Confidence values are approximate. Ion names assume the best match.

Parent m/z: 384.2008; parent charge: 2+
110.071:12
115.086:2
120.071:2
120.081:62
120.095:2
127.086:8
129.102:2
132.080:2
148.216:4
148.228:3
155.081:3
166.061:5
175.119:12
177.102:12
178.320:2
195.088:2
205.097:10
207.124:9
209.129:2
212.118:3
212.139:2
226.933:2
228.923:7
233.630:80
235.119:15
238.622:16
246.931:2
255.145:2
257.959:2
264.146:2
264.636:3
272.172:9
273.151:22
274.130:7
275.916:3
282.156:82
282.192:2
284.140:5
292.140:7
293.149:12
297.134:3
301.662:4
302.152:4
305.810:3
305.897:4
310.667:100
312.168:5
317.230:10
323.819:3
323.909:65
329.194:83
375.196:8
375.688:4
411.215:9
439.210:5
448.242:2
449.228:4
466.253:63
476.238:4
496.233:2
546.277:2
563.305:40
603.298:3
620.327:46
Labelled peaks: 175.119 -> y1, 272.172 -> y2, 329.194 -> y3, 466.253 -> y4, 233.630 -> y4++, 563.305 -> y5, 282.156 -> y5++, 620.327 -> y6, 310.667 -> y6++, 205.097 -> b2, 302.152 -> b3, 439.210 -> b4, 496.233 -> b5, 255.145 -> y2-NH3, 312.168 -> y3-NH3, 448.242 -> y4-H2O, 449.228 -> y4-NH3, 546.277 -> y5-NH3, 603.298 -> y6-NH3, 284.140 -> b3-H2O, 177.102 -> a2, 411.215 -> a4, 375.196 -> p-H2O++, 375.688 -> p-NH3++, 127.086 -> int. GP-CO, 155.081 -> int. GP, 195.088 -> int. HG, 207.124 -> int. PH-CO, 235.119 -> int. PH, 292.140 -> int. GPH, 110.071 -> imm(H), 120.081 -> imm(F)
Proposed sequence: FGPHGPR
Probability: 99%
Modified residues: none; Formula: C35H50N12O8; Mass error: -0.5 ppm; Bonds covered: 6 of 6; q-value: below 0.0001; Precursor neutral mass: 766.387 Da; Specificity: one end was not made by the enzyme; Order not fixed by the main ion series: none

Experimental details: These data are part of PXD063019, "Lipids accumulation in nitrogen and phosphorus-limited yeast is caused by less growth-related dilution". Species in the dataset: Yarrowia lipolytica and Rhodotorula toruloides. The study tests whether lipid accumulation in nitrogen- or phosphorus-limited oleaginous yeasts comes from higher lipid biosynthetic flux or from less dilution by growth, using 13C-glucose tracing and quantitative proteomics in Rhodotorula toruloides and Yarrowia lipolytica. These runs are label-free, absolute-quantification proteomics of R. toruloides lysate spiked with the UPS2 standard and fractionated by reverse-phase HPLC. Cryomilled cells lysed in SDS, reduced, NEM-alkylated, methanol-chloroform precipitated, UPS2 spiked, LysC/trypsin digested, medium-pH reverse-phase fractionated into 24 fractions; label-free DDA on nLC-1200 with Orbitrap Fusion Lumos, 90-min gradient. Experimental condition: strain: IFO0880; material: cells; method: label-free data-dependent acquisition, Orbitrap Fusion Lumos. Digestion protease: trypsin. Frag. method: HCD.